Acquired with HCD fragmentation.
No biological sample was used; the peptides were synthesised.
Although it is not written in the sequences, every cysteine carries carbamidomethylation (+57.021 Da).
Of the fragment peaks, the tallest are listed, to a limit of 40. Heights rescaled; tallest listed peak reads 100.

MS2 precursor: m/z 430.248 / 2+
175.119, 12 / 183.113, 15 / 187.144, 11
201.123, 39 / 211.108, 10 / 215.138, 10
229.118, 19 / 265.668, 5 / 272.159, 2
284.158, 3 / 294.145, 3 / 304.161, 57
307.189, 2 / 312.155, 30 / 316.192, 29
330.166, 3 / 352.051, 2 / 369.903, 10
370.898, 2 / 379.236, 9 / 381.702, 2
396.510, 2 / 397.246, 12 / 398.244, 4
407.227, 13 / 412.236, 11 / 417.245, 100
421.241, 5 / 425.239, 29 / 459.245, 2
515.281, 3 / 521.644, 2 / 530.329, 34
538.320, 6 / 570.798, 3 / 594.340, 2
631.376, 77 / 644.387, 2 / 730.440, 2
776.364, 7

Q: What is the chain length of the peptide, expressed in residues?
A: Residue count: 7.

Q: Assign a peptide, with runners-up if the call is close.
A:
- EVTLLER	very strong

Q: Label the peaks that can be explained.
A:
175.119 y1
187.144 TL-28 internal
201.123 a2
211.108 b2-18
215.138 TL internal
229.118 b2
265.668 y4(2+)
304.161 y2
307.189 y5-18(2+)
312.155 b3-18
316.192 y5(2+)
330.166 b3
417.245 y3
421.241 prec-18(2+)
425.239 b4-18
530.329 y4
538.320 b5-18
631.376 y5
730.440 y6

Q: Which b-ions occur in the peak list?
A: b2 and b3.

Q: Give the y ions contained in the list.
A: y1, y2, y3, y4, y5 and y6.

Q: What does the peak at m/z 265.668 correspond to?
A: That peak, m/z 265.668, is y4(2+): the last 4 residues (LLER), charge 2+.

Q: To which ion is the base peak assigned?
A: m/z 417.245 is identified as y3, representing the last 3 residues (LER), charge 1+.